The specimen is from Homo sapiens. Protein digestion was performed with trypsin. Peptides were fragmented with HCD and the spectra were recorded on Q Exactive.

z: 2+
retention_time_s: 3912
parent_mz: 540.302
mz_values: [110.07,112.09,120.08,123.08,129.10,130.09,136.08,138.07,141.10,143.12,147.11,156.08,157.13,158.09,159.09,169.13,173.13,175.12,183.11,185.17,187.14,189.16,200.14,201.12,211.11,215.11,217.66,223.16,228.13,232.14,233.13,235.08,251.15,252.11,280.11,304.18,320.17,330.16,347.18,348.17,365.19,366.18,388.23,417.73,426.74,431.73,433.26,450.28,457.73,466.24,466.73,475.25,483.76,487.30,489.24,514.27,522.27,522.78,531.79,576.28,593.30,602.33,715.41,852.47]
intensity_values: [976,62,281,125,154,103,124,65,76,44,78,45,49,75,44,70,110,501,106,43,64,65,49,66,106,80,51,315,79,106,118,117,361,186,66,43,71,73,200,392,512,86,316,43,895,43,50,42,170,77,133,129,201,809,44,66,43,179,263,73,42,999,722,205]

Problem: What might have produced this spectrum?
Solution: LNHLDVGVGR
Match probability: 99%

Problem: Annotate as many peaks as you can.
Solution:
602.33 y6
110.07 imm(H)
426.74 y8(2+)
487.30 y5
715.41 y7
365.19 b3
175.12 y1
348.17 b3-NH3
251.15 HL internal
388.23 y4
223.16 HL-CO internal
531.79 precursor-NH3(2+)
852.47 y8
483.76 y9(2+)
347.18 b3-H2O
252.11 NH internal
475.25 y9-NH3(2+)
232.14 y2
211.11 b2-NH3
366.18 HLD internal
215.11 y2-NH3
228.13 b2
158.09 y1-NH3
576.28 b5-NH3
112.09 imm(R-NH3)
200.14 a2
417.73 y8-H2O(2+)
593.30 b5

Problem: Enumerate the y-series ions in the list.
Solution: y1, y2, y4, y5, y6, y7, y8 and y9.